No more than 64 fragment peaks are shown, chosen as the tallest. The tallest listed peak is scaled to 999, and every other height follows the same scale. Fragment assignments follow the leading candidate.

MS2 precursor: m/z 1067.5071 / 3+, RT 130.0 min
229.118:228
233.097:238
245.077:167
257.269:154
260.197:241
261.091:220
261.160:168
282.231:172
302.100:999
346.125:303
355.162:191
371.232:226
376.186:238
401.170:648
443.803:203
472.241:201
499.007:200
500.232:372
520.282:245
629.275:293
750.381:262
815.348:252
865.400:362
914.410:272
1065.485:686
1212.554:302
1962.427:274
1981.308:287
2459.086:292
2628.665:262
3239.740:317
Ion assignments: 260.197 (y2 +IK), 520.282 (y4 +ME), 750.381 (y6 +ET), 865.400 (y7 +D), 1065.485 (y9 +AE), 1212.554 (y10 +F), 302.100 (b3 +N[Deamidated]GE), 401.170 (b4 +V), 500.232 (b5 +V), 629.275 (b6 +E), 815.348 (b8 +GE), 914.410 (b9 +V), 371.232 (y3-H2O), 472.241 (a5), 229.118 (int EV), 233.097 (int TM), 245.077 (int ED), 261.091 (int ME), 261.160 (int FL), 346.125 (int DET), 376.186 (int FLD)
Assignment: N[Deamidated]GEVVEGEVSGVFLDTLLEFAEDETMEIK 85%
PTMs: deamidation on N1
Elemental formula: C140H218N30O53S
Calculated monoisotopic mass: 3199.5006 Da
Precursor mass error: -0.4 ppm
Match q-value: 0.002
Neutral mass: 3199.499 Da
Residues whose order the peaks leave open: N1-E3, G7-E8, S10-E19, A21-E22, E24-T25, M26-E27, I28-K29

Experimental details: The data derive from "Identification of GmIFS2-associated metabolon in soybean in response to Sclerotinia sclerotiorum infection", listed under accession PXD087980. The material is from Glycine max. The sample: strain: Williams 82; material: stem; genotype: GmIFS2-YFP transgenic; treatment: Sclerotinia sclerotiorum infection; extract: anti-GFP co-immunoprecipitation. Enzyme used for proteolysis: trypsin. Measurements were performed with Q Exactive as the instrument.